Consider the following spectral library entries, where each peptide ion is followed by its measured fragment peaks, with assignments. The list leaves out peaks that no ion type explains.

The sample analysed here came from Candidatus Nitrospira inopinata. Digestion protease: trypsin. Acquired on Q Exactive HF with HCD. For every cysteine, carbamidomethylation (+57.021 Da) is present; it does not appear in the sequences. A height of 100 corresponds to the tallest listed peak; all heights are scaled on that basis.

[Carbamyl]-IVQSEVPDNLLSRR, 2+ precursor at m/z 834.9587
129.103|20 [a1]
157.098|21 [b1]
175.119|32 [y1]
216.099|5 [int. QS]
228.135|14 [int. VQ]
256.166|14 [b2]
327.131|5 [int. PDN]
341.219|5 [int. NLL]
345.141|5 [int. QSE]
384.225|11 [b3]
426.199|8 [int. VPDN]
444.210|6 [int. VQSE]
453.245|5 [b4-H2O]
471.257|5 [b4]
485.776|16 [y8^2]
535.310|21 [y9^2]
582.289|11 [b5-H2O]
600.296|4 [b5]
643.349|5 [y11^2]
698.866|5 [y12-NH3^2]
699.368|5 [b6]
707.375|8 [y12^2]
741.438|7 [y6-NH3]
756.911|19 [y13^2]
758.465|28 [y6]
825.952|10 [p-H2O^2]
826.444|100 [p-NH3^2]
952.535|5 [y8-H2O]
953.518|38 [y8-NH3]
970.545|16 [y8]
1052.588|8 [y9-NH3]
1181.636|5 [y10-NH3]
1268.663|9 [y11-NH3]
1285.693|4 [y11]
1396.727|4 [y12-NH3]
1495.790|5 [y13-NH3]
Probability correct: 90%

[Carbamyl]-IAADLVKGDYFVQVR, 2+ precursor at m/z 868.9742
120.081|96 [Imm-F]
129.103|95 [a1]
136.076|68 [Imm-Y]
143.082|15 [int. AA]
157.097|49 [b1]
158.093|16 [y1-NH3]
175.120|95 [y1]
201.124|22 [int. DL-CO]
228.135|81 [b2]
229.119|20 [int. DL]
258.109|32 [int. AAD]
299.171|24 [b3]
311.139|12 [int. YF]
371.193|46 [int. AADL]
414.200|70 [b4]
527.284|26 [b5]
556.301|18 [y9^2]
790.923|19 [y14^2]
811.448|28 [y6]
860.455|17 [p-NH3^2]
983.498|86 [y8]
1111.592|100 [y9]
1210.663|44 [y10]
1438.767|14 [y12]
Probability correct: 85%

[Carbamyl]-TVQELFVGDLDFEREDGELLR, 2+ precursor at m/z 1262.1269
175.119|29 [y1]
226.119|5 [b2-H2O]
228.135|4 [int. VQ]
258.109|8 [int. QE]
271.177|3 [y2-NH3]
355.162|3 [b3-NH3]
357.178|4 [int. VQE]
371.193|4 [int. QEL]
372.189|5 [b3]
401.288|12 [y3]
484.205|6 [b4-NH3]
501.232|21 [b4]
587.353|69 [y5]
597.288|5 [b5-NH3]
614.316|14 [b5]
632.321|42 [y10^2]
689.837|3 [y11^2]
702.381|6 [y6]
744.359|2 [b6-NH3]
746.377|74 [y12^2]
761.386|6 [b6]
795.380|3 [y13-NH3^2]
803.891|3 [y13^2]
831.421|4 [y7]
832.400|3 [y14^2]
860.456|3 [b7]
955.469|4 [y16^2]
970.499|3 [y8-NH3]
987.526|6 [y8]
1012.013|10 [y17^2]
1190.093|3 [y20^2]
1246.615|4 [y10-NH3]
1253.613|100 [p-NH3^2]
1361.633|3 [y11-NH3]
1474.715|4 [y12-NH3]
1491.748|6 [y12]
1646.769|10 [y14-NH3]
1745.841|5 [y15-NH3]
1892.913|6 [y16-NH3]
1919.872|10 [b16-NH3]
1936.896|12 [b16]
Probability correct: 85%